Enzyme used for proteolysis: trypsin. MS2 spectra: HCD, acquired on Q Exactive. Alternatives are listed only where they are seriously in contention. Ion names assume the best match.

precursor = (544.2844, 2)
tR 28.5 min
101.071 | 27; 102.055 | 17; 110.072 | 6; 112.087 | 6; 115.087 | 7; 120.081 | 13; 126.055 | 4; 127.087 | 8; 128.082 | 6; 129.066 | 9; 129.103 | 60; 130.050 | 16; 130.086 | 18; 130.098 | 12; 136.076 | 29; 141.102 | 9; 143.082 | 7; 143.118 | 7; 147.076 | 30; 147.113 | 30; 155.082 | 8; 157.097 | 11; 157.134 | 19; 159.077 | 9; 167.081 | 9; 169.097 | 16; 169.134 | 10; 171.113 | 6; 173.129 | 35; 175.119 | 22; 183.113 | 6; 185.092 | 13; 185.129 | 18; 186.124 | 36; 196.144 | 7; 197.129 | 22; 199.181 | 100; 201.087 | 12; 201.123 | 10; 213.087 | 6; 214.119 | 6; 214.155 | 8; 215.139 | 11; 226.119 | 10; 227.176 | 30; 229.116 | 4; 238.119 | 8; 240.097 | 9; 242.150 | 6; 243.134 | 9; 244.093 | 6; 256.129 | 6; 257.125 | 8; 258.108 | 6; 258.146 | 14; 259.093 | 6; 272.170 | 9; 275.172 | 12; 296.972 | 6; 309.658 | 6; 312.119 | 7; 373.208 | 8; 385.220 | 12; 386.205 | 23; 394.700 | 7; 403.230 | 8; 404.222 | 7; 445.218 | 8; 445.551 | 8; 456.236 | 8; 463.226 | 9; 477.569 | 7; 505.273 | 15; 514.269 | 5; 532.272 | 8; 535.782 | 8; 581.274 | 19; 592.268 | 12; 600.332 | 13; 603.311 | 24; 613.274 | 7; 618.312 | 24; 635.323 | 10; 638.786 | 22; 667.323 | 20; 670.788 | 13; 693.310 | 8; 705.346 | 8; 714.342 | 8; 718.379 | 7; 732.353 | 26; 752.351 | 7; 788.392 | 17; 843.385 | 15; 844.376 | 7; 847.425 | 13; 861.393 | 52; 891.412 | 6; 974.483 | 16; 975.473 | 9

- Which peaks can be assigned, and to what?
  a2+ at 199.181, y1-H2O+ at 129.103, y7+ at 861.393, b2+ at 227.176, y1+ at 147.113, Q immonium at 101.071, y6+ at 732.353, y5+ at 603.311, y3-NH3+ at 386.205, y1-NH3+ at 130.086, E immonium at 102.055, y8+ at 974.483, y7-H2O+ at 843.385, y2-NH3+ at 258.146, y2+ at 275.172, y3-H2O+ at 385.220, y4+ at 532.272, y3+ at 403.230, y6-H2O+ at 714.342, y7-NH3+ at 844.376

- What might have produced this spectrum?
  LLEEAEQQK
Confidence: 0.99

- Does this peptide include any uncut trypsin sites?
  None.

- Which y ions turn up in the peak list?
  y1, y2, y3, y4, y5, y6, y7 and y8.

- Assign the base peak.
  The m/z 199.181 peak is a2+, meaning the first 2 residues (LL), charge 1+, minus CO.

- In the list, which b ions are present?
  b2.